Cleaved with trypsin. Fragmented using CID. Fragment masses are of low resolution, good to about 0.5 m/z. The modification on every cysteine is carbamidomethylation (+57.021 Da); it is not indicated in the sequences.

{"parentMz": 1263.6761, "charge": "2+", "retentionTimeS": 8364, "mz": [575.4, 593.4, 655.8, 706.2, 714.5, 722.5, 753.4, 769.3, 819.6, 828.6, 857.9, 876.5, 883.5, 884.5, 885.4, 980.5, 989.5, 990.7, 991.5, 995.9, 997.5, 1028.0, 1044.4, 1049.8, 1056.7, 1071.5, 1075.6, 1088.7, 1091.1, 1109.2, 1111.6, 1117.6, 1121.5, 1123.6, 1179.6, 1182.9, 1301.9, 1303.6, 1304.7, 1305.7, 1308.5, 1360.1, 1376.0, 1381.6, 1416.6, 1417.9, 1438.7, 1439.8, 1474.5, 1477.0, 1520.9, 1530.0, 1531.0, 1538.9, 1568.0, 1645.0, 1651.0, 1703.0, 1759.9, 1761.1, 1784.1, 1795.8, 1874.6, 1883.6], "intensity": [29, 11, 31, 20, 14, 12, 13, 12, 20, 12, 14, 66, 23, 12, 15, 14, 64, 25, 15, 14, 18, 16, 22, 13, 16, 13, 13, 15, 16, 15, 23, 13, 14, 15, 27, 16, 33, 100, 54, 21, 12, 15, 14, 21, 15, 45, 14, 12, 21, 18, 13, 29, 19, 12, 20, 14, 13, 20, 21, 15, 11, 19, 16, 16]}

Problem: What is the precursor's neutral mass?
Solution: Subtract 1.00728 from the m/z and multiply the result by 2: 2525.338 Da.

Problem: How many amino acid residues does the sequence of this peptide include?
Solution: It contains 24 residues.

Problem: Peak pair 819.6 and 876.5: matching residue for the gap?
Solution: The residue mass of glycine (G) is 57.0, which matches the gap of 56.9.

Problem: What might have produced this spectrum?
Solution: LPSNIELDDLISAGVIGLMDAIEK (very strong)

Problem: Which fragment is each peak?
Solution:
mz,ion
1303.6,y13
876.5,y8
989.5,y9
1304.7,y13 isotope
1530.0,y15
575.4,y5
990.7,y9 isotope
1381.6,b13
1759.9,y17
706.2,y6
819.6,y7
1531.0,y15 isotope
997.5,b9
1416.6,y14
1088.7,y10
980.5,b9-NH3
1645.0,y16
1438.7,b14
1520.9,b15-NH3
1071.5,y10-NH3
1651.0,b16
1439.8,b14 isotope